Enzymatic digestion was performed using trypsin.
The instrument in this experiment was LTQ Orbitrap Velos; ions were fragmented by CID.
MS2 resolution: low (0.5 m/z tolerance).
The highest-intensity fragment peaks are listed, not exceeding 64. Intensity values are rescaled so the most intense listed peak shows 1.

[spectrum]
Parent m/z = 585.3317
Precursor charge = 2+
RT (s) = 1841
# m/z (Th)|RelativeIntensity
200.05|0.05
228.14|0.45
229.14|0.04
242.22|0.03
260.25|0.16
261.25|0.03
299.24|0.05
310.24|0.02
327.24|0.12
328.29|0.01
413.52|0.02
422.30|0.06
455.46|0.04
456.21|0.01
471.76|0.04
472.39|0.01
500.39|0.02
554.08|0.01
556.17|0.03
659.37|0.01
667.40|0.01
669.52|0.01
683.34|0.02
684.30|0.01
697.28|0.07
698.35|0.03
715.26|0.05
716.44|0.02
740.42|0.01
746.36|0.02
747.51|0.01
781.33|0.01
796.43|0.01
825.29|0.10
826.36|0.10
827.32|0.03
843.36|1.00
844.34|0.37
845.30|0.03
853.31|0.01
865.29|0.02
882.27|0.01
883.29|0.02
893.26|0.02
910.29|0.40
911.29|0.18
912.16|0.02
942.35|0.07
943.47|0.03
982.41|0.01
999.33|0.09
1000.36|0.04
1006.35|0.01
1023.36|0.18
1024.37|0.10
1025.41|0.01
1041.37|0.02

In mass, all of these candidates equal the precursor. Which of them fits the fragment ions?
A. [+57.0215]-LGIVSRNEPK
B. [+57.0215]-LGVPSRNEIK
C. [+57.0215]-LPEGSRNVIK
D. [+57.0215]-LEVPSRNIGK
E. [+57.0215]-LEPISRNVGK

Choice B ([+57.0215]-LGVPSRNEIK).

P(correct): 85%
Annotation:
mz,ion
200.05,a2+
228.14,b2+
242.22,y2-H2O+
260.25,y2+
299.24,a3+
327.24,b3+
422.30,y7++
471.76,y8++
746.36,y6+
825.29,y7-H2O+
826.36,y7-NH3+
827.32,y7-NH3+ M+1
843.36,y7+
844.34,y7+ M+1
910.29,b8+
911.29,b8+ M+1
942.35,y8+
943.47,y8+ M+1
999.33,y9+
1000.36,y9+ M+1
1023.36,b9+
1024.37,b9+ M+1